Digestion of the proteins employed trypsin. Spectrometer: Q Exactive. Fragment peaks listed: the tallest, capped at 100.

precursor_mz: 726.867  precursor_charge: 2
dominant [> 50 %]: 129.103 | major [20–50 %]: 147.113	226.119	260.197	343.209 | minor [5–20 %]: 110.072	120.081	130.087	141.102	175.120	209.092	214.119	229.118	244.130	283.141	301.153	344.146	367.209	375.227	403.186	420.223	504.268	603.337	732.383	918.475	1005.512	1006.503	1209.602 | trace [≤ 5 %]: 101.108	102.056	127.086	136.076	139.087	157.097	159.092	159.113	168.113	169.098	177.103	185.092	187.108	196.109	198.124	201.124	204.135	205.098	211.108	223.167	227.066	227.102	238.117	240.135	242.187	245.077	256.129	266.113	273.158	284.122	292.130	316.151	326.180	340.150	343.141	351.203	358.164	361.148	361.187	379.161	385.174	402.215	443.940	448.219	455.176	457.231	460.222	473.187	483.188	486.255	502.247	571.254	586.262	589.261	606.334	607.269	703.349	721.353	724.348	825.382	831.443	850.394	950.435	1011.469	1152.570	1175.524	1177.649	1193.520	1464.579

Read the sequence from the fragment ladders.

The precursor m/z of 726.867 at charge 2+ translates to a neutral mass of 1451.719 Da.

y ions read from the C-terminal end; the starting point is water plus a proton (19.018):
y1 147.113: +128.095 = K
y2 260.197: +113.084 = L/I
y3 375.227: +115.030 = D
y4 504.268: +129.041 = E
y5 603.337: +99.069 = V
y6 732.383: +129.046 = E
y7 831.443: +99.060 = V
y8 918.475: +87.032 = S
y9 1005.512: +87.037 = S
y10 1152.570: +147.058 = F
y11 1209.602: +57.032 = G
Step from the last y ion to MH+: 243.12 = tentatively D + K, or R + S, order unknown

b ladder as read from the N-terminus, with a proton (1.007) as the base:
b2 244.130: +243.123 = tentatively D + K, or R + S, order unknown
b3 301.153: +57.023 = G
b4 448.219: +147.066 = F
b? 721.353: +273.134 = tentatively C(+57.02) + L/I, order unknown
b? 850.394: +129.041 = E
b? 1193.520: +343.126 = residues not identified by this step
Remainder from the last b ion to MH+ minus water: 241.20 = tentatively K + L/I, order unknown

Combined: [243.123 Da]GFSSVEVEDLK. These steps give only the mass of each gap. L = Leu or Ile.

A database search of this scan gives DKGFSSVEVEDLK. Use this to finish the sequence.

243.123 Da is DK, whose residues add up to 243.122.
Peptide mass: 1451.714 Da (calculated).

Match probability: 99%
Ion assignments: 147.113 y1; 260.197 y2; 375.227 y3; 504.268 y4; 603.337 y5; 732.383 y6; 831.443 y7; 918.475 y8; 1005.512 y9; 1152.570 y10; 1209.602 y11; 244.130 b2; 301.153 b3; 448.219 b4; 721.353 b7; 850.394 b8; 1193.520 b11; 129.103 y1-H2O; 130.087 y1-NH3; 242.187 y2-H2O; 486.255 y4-H2O; 226.119 b2-H2O; 227.102 b2-NH3; 283.141 b3-H2O; 284.122 b3-NH3; 703.349 b7-H2O; 1175.524 b11-H2O; 273.158 a3; 420.223 a4; 159.113 int. SV-CO; 169.098 int. SV-H2O; 177.103 int. GF-CO; 187.108 int. SV; 201.124 int. VE-CO; 205.098 int. GF; 211.108 int. VE-H2O; 227.066 int. ED-H2O; 229.118 int. VE; 245.077 int. ED; 292.130 int. GFS; 316.151 int. SVE; 340.150 int. EVE-H2O; 344.146 int. VED; 358.164 int. EVE; 379.161 int. GFSS; 403.186 int. SSVE; 457.231 int. VEVE; 473.187 int. EVED; 101.108 Imm-K; 102.056 Imm-E; 120.081 Imm-F